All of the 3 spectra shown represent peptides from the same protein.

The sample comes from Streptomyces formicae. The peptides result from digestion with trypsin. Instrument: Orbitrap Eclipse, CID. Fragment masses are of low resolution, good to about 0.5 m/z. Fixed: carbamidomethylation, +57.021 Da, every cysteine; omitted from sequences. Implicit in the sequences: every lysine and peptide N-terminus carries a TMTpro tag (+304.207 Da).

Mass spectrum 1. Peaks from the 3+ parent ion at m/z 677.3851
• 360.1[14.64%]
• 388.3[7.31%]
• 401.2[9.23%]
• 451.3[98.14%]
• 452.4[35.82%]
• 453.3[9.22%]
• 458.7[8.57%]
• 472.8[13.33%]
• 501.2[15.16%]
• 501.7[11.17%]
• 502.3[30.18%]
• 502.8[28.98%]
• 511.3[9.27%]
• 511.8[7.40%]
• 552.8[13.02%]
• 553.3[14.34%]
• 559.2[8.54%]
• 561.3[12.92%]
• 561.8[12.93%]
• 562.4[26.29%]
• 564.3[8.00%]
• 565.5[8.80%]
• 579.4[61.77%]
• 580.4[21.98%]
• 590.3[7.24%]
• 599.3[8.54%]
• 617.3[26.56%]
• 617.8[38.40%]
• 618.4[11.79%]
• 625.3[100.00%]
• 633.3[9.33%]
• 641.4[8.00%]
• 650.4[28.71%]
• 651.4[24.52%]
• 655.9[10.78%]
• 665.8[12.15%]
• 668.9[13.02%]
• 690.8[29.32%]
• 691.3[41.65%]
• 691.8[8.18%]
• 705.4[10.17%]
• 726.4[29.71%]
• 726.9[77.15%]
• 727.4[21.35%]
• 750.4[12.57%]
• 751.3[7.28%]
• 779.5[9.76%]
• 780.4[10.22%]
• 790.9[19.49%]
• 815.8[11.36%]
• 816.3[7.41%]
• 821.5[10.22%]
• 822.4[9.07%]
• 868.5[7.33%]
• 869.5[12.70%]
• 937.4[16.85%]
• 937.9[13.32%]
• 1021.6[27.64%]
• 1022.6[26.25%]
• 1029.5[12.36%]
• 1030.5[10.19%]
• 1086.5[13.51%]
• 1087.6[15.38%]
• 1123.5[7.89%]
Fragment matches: 451.3 -> y1+, 579.4 -> y2+, 650.4 -> y3+, 779.5 -> y4+, 561.3 -> b3+, 821.5 -> b5+, 1021.6 -> b7+, 511.3 -> b7++, 561.8 -> b8++, 690.8 -> b10++, 726.9 -> b11++, 502.3 -> b7-H2O++, 452.4 -> y1+ isotope, 580.4 -> y2+ isotope
Candidates, best first: {"GAQFLTVTEEAQK": "firm"}

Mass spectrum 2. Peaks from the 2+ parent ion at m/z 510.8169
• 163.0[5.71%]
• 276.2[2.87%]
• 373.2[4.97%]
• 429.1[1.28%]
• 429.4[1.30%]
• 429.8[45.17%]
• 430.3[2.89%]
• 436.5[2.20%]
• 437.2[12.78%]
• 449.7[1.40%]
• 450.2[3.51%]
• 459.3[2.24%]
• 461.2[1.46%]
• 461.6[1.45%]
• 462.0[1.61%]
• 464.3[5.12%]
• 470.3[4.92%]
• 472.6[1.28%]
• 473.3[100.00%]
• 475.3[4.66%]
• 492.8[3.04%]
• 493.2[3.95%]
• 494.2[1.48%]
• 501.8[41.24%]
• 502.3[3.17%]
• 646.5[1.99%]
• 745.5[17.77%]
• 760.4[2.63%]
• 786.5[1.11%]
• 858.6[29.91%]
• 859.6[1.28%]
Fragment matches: 163.0 -> y2+, 276.2 -> y3+, 646.5 -> b3+, 745.5 -> b4+, 858.6 -> b5+, 501.8 -> precursor-H2O++, 859.6 -> b5+ isotope
Candidates, best first: {"LLDVLSG": "good"}

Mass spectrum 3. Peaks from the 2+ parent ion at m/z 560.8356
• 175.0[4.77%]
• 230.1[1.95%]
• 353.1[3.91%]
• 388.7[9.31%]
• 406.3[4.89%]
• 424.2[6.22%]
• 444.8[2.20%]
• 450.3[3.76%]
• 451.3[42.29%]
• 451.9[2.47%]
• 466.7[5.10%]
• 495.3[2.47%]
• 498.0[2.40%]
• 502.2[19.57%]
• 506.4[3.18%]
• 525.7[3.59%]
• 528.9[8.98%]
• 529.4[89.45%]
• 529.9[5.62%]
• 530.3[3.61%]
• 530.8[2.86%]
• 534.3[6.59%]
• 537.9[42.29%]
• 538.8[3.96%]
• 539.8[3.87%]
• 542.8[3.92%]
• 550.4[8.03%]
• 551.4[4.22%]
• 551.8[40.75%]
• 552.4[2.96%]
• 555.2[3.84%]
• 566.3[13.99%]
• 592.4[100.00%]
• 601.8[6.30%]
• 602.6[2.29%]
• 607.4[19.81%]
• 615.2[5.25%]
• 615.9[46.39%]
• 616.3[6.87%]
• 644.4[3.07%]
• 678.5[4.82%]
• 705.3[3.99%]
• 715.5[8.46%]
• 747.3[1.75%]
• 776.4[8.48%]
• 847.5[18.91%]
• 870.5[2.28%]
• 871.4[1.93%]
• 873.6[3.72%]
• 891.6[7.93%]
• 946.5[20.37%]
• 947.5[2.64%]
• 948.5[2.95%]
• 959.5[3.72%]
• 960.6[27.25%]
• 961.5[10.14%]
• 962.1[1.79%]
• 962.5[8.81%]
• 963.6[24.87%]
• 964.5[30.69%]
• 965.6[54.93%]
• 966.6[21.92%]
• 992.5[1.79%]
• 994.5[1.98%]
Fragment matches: 175.0 -> y1+, 529.4 -> y5+, 644.4 -> y6+, 715.5 -> y7+, 406.3 -> b1+, 592.4 -> b3+, 705.3 -> b4+, 776.4 -> b5+, 847.5 -> b6+, 946.5 -> b7+, 551.8 -> precursor-H2O++, 947.5 -> b7+ isotope
Candidates, best first: {"TADLAAVR": "firm"}

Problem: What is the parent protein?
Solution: Cysteine desulfurase (KY5_1785c, A0A291Q5P6).

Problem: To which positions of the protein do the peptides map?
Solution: TADLAAVR (147-154), GAQFLTVTEEAQK (198-210), LLDVLSG (342-348).

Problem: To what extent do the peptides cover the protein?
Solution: Residue count: 28 covered of 348 total (8%).